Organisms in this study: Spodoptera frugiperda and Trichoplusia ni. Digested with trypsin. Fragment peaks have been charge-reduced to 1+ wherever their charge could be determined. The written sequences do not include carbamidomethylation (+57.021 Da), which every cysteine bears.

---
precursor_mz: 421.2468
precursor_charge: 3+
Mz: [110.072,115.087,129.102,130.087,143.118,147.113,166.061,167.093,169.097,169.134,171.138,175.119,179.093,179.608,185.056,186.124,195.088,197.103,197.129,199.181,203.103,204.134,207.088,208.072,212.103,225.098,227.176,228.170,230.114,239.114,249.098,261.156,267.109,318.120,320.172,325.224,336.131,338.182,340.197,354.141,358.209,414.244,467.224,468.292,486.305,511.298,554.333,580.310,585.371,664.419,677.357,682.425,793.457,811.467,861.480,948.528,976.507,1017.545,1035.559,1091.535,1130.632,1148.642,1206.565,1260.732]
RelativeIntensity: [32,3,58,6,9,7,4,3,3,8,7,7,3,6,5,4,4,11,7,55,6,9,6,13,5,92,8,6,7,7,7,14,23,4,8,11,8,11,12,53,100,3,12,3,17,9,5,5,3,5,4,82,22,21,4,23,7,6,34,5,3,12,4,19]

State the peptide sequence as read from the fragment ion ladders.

Precursor neutral mass is 1260.719 Da (m/z 421.2468, charge state 3+).

The y ions, taken from the C-terminus, build up from water plus a proton (19.018):
y1 147.113: +128.095 = K
y2 204.134: +57.021 = G
y3 261.156: +57.022 = G
y4 358.209: +97.053 = P
y5 486.305: +128.096 = K
y6 585.371: +99.066 = V
y7 682.425: +97.054 = P
y8 811.467: +129.042 = E
y9 948.528: +137.061 = H
y10 1035.559: +87.031 = S
y11 1148.642: +113.083 = L/I
Last y -> MH+ (whole peptide): 113.08 = L/I

b series, N-terminal residue first, counted from a proton (1.007):
b2 227.176: +226.169 = tentatively L/I + L/I
b? 580.310: +353.134 = an unassigned stretch
b? 677.357: +97.047 = P

Match = IISHEPVKPGGK, mass (calc.) = 1260.719 Da. The ladders do not distinguish L from I.

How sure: 99%
Fragment matches: 110.072 H immonium, 129.102 y1-H2O, 130.087 y1-NH3, 147.113 y1, 169.134 internal PV-CO, 179.608 y4++, 186.124 y2-H2O, 197.103 internal SH-CO, 197.129 internal PV, 199.181 a2, 204.134 y2, 207.088 internal SH-H2O, 212.103 internal PGG, 225.098 internal SH, 227.176 b2, 228.170 internal VK, 239.114 internal HE-CO, 249.098 internal HE-H2O, 261.156 y3, 267.109 internal HE, 320.172 internal ISH-H2O, 325.224 internal PVK, 336.131 internal SHE-H2O, 338.182 internal ISH, 340.197 y4-H2O, 354.141 internal SHE, 358.209 y4, 467.224 internal ISHE, 486.305 y5, 580.310 b5, 585.371 y6, 677.357 b6, 682.425 y7, 793.457 y8-H2O, 811.467 y8, 948.528 y9, 1017.545 y10-H2O, 1035.559 y10, 1130.632 y11-H2O, 1148.642 y11